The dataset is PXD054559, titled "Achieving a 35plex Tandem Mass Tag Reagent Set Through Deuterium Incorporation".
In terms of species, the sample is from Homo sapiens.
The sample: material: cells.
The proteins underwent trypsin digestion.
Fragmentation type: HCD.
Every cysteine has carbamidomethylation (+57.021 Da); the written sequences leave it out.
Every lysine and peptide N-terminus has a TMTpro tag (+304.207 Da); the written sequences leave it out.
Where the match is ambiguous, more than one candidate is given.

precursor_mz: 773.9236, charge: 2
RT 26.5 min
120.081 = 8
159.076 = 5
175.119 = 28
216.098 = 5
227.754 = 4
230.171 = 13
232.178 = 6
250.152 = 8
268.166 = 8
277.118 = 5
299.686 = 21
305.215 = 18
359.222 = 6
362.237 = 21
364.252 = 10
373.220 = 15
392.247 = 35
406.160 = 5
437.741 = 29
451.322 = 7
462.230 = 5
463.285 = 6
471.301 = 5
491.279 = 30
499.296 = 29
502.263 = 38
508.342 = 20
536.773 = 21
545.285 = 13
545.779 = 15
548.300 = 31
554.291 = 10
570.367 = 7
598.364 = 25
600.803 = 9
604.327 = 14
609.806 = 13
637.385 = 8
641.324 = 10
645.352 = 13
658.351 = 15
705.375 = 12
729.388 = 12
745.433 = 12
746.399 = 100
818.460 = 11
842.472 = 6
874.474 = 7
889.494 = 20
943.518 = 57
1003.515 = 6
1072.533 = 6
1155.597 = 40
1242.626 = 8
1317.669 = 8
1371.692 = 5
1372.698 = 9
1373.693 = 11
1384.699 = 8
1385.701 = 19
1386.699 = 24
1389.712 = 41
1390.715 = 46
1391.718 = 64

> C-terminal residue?
That is arginine (R).

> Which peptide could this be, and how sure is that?
SPDTLAPVASER
Est. probability: 99%
Alternatives: nothing close

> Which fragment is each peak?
{"y1": 175.119, "int. APV": 268.166, "intact tag": 305.215, "a1": 364.252, "b1": 392.247, "y4": 462.230, "b3": 604.327, "y6-NH3": 641.324, "y6": 658.351, "b4": 705.375, "y7": 729.388, "b5": 818.460, "y8": 842.472, "b6": 889.494, "y9": 943.518, "y11": 1155.597}

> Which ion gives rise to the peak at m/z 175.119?
The ion observed at m/z 175.119 is y1. It represents the last residue (R), charge 1+.

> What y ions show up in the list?
y1, y4, y6, y7, y8, y9 and y11.

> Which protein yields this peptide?
CBP80/20-dependent translation initiation factor (CTIF, O43310), residues 299 to 310.

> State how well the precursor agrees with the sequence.
m/z (calc) = 773.9234; error = +0.2 ppm.